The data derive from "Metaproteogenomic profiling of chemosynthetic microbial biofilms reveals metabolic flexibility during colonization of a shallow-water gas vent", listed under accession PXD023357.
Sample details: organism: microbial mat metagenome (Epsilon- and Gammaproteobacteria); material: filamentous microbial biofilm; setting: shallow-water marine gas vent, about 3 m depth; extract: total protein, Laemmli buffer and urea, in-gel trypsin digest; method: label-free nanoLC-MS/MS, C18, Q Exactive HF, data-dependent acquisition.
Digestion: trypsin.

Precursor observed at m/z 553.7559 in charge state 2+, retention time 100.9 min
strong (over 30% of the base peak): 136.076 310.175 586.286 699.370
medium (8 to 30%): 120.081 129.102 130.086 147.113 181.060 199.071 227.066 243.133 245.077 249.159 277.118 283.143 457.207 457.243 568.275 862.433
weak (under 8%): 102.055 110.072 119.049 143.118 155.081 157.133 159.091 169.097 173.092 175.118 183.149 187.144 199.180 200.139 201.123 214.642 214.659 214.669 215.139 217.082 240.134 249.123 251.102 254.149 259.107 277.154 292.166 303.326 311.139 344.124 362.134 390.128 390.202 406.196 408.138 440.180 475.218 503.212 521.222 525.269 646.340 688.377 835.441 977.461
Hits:
- EDYLEFYK | 50%
- EDYIEFYK | 50%
Mass alone cannot separate the I and L versions.
Interpreted peaks (top candidate): 102.055 is a1, 120.081 is immonium F, 129.102 is y1-H2O, 130.086 is y1-NH3, 136.076 is immonium Y, 147.113 is y1, 215.139 is internal LE-CO, 217.082 is a2, 227.066 is b2-H2O, 243.133 is internal LE, 245.077 is b2, 249.123 is internal EF-CO, 249.159 is internal YL-CO, 259.107 is internal EF-H2O, 277.118 is internal EF, 277.154 is internal YL, 283.143 is internal FY-CO, 292.166 is y2-H2O, 310.175 is y2, 311.139 is internal FY, 390.128 is b3-H2O, 390.202 is internal LEF, 406.196 is internal YLE, 408.138 is b3, 440.180 is internal EFY, 457.243 is y3, 503.212 is b4-H2O, 521.222 is b4, 568.275 is y4-H2O, 586.286 is y4, 699.370 is y5, 862.433 is y6, 977.461 is y7